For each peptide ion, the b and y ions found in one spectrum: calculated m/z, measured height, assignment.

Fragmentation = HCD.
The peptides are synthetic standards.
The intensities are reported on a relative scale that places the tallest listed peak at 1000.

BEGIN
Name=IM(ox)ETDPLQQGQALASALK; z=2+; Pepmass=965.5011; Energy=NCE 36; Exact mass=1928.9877
147.11 233 (y1)
260.20 250 (y2)
261.13 1000 (b2)
331.23 167 (y3)
390.17 300 (b3)
418.27 383 (y4)
489.30 400 (y5)
491.22 100 (b4)
602.39 217 (y6)
606.24 217 (b5)
662.88 100 (y13^2)
673.42 300 (y7)
801.48 67 (y8)
816.38 83 (b7)
858.50 517 (y9)
986.56 267 (y10)
1114.62 183 (y11)
1227.71 100 (y12)
1324.76 583 (y13)
1439.79 133 (y14)
1540.83 83 (y15)
END

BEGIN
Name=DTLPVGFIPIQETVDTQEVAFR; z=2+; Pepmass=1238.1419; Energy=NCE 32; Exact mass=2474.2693
175.12 20 (y1)
217.08 20 (b2)
322.19 30 (y2)
330.17 20 (b3)
393.22 60 (y3)
427.22 40 (b4)
492.29 40 (y4)
526.29 10 (b5)
583.31 40 (b6)
621.34 30 (y5)
730.38 130 (b7)
749.39 30 (y6)
816.92 60 (y14^2)
843.46 50 (b8)
850.44 170 (y7)
873.46 30 (y15^2)
965.47 80 (y8)
1064.54 40 (y9)
1073.56 50 (y19^2)
1165.58 80 (y10)
1294.63 70 (y11)
1422.69 80 (y12)
1535.77 30 (y13)
1632.82 1000 (y14)
1745.91 90 (y15)
1892.98 20 (y16)
1950.00 40 (y17)
END

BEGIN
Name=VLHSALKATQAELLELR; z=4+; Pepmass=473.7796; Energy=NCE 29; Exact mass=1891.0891
175.12 140 (y1)
213.16 50 (b2)
265.67 120 (y4^2)
288.20 510 (y2)
322.21 50 (y5^2)
350.22 170 (b3)
350.54 40 (b10^3)
374.22 20 (b11^3)
410.76 10 (b8^2)
417.25 980 (y3)
437.25 50 (b4)
461.28 40 (b9^2)
462.28 10 (y12^3)
508.29 130 (b5)
525.31 170 (b10^2)
530.33 1000 (y4)
560.65 20 (y15^3)
560.83 290 (b11^2)
572.32 20 (y10^2)
573.33 10 (b16^3)
621.37 160 (b6)
625.35 430 (b12^2)
643.41 620 (y5)
681.89 140 (b13^2)
749.47 50 (b7)
772.46 110 (y6)
820.50 40 (b8)
843.49 30 (y7)
921.55 20 (b9)
END

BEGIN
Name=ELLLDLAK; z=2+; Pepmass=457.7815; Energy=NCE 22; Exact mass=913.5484
147.11 90 (y1)
218.15 130 (y2)
243.13 210 (b2)
280.18 20 (y5^2)
331.23 190 (y3)
336.72 700 (y6^2)
356.22 40 (b3)
393.26 30 (y7^2)
446.26 1000 (y4)
559.34 910 (y5)
672.43 570 (y6)
785.51 20 (y7)
END

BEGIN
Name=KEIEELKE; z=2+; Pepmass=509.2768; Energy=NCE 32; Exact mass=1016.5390
148.06 417 (y1)
258.14 292 (b2)
276.16 958 (y2)
371.23 333 (b3)
389.24 458 (y3)
435.75 42 (b7^2)
500.27 500 (b4)
518.28 250 (y4)
629.31 625 (b5)
647.32 333 (y5)
742.40 1000 (b6)
760.41 750 (y6)
870.49 125 (b7)
889.45 625 (y7)
END

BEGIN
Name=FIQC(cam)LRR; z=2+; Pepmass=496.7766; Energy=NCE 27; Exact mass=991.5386
175.12 1000 (y1)
261.16 436 (b2)
366.70 359 (y5^2)
389.22 205 (b3)
423.24 269 (y6^2)
444.30 77 (y3)
604.33 90 (y4)
732.39 308 (y5)
818.43 782 (b6)
END

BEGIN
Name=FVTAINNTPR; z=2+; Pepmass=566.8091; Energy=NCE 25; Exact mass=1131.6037
247.14 470 (b2)
272.17 100 (y2)
348.19 140 (b3)
357.70 60 (y6^2)
373.22 60 (y3)
393.22 10 (y7^2)
419.23 90 (b4)
443.74 280 (y8^2)
487.26 70 (y4)
493.27 30 (y9^2)
532.31 40 (b5)
601.31 390 (y5)
714.39 320 (y6)
785.43 260 (y7)
861.45 10 (b8)
886.47 1000 (y8)
985.54 20 (y9)
END

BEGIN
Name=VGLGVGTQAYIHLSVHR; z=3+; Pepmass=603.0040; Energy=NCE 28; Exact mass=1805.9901
157.10 111 (b2)
175.12 148 (y1)
270.18 111 (b3)
327.20 167 (b4)
374.71 37 (y6^2)
426.27 74 (b5)
498.28 130 (y4)
512.79 37 (y8^2)
548.31 74 (y9^2)
611.36 93 (y5)
612.34 74 (y10^2)
662.86 148 (y11^2)
691.37 1000 (y12^2)
740.90 222 (y13^2)
748.42 185 (y6)
769.42 796 (y14^2)
825.96 93 (y15^2)
854.47 222 (y16^2)
861.51 74 (y7)
1024.57 93 (y8)
1095.61 37 (y9)
END

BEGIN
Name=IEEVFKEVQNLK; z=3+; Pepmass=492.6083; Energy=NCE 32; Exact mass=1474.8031
147.11 360 (y1)
243.13 540 (b2)
260.20 160 (y2)
372.18 120 (b3)
374.24 230 (y3)
429.76 230 (y7^2)
438.23 10 (b7^2)
502.30 200 (y4)
503.29 610 (y8^2)
552.82 300 (y9^2)
601.37 370 (y5)
617.35 640 (y10^2)
681.87 1000 (y11^2)
730.41 830 (y6)
858.50 560 (y7)
875.45 20 (b7)
974.52 40 (b8)
1005.57 510 (y8)
1104.64 80 (y9)
END

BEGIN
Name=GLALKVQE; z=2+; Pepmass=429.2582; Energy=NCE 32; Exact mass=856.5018
148.06 250 (y1)
171.11 1000 (b2)
242.15 310 (b3)
276.12 270 (y2)
355.23 40 (b4)
375.19 210 (y3)
503.28 650 (y4)
582.40 60 (b6)
616.37 410 (y5)
687.40 750 (y6)
710.46 20 (b7)
END